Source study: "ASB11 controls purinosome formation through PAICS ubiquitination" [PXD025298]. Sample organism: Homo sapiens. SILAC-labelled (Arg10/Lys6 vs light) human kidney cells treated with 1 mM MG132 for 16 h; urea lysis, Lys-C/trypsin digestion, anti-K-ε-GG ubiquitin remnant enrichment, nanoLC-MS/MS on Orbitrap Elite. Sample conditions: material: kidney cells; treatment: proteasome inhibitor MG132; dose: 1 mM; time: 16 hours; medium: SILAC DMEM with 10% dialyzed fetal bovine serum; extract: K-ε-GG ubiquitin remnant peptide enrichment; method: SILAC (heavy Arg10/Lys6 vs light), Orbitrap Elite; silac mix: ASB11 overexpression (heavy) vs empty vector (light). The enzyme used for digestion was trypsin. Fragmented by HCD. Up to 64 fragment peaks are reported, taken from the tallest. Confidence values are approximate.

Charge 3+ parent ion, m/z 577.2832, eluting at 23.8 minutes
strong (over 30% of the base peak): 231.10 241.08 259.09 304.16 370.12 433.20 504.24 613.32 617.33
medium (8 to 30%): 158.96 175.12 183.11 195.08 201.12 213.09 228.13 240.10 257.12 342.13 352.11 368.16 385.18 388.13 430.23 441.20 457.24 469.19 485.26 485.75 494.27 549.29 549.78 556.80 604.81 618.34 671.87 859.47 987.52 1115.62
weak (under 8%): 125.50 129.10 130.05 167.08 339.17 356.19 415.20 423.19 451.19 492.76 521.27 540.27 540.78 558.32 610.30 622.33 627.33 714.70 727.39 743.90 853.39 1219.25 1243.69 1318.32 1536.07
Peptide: EEEVQQQK[+114.0429]LAEER (0.99)
Explained intensity: 71% | Backbone bonds with an ion: 10 of 12 | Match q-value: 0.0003 | Species: Homo sapiens | Observed mass: 1728.828 Da
Explained peaks:
175.12	y1
228.13	internal VQ
231.10	a2
241.08	b2-H2O
257.12	internal QQ
259.09	b2
304.16	y2
356.19	internal VQQ
370.12	b3-H2O
385.18	internal QQQ
388.13	b3
415.20	y3-H2O
430.23	y6++
433.20	y3
469.19	b4-H2O
485.26	y7-H2O++
485.75	y7-NH3++
494.27	y7++
504.24	y4
549.29	y8-H2O++
549.78	y8-NH3++
613.32	y9-H2O++
617.33	y5
618.34	y5 isotope
622.33	y9++
627.33	internal QQQK[+114.0429]
859.47	y6
987.52	y7